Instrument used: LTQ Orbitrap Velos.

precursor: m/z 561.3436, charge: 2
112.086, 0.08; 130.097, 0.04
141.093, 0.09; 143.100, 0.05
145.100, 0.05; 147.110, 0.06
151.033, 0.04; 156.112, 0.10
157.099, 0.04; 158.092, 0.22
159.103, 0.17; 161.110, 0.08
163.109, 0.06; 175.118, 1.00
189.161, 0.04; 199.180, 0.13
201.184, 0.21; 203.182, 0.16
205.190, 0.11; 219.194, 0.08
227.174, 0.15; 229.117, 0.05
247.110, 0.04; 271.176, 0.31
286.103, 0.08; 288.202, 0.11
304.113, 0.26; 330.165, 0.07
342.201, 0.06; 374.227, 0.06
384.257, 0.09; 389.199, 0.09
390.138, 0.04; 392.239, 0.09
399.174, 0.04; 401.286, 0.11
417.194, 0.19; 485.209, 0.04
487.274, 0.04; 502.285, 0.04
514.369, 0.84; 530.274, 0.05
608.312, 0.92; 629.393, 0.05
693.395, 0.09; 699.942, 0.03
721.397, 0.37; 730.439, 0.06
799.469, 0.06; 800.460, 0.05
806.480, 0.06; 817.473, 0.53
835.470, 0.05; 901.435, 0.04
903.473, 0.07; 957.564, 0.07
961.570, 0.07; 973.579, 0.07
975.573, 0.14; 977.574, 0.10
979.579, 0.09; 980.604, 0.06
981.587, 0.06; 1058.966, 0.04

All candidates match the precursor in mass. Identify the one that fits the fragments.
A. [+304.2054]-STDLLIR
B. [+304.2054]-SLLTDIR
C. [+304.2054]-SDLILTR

Select A ([+304.2054]-STDLLIR). Matched b and y ions per candidate: 9 for A, 4 for B and 3 for C.

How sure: 0.99
Fragment ions:
- R-NH3 immonium, 112.086
- y1-NH3+, 158.092
- y1+, 175.118
- int. LL-CO, 199.180
- int. LL, 227.174
- int. DL, 229.117
- y2-NH3+, 271.176
- y2+, 288.202
- int. TDL, 330.165
- int. DLL, 342.201
- y3-NH3+, 384.257
- b1+, 392.239
- y3+, 401.286
- y4+, 514.369
- b3+, 608.312
- y5+, 629.393
- a4+, 693.395
- b4+, 721.397
- y6+, 730.439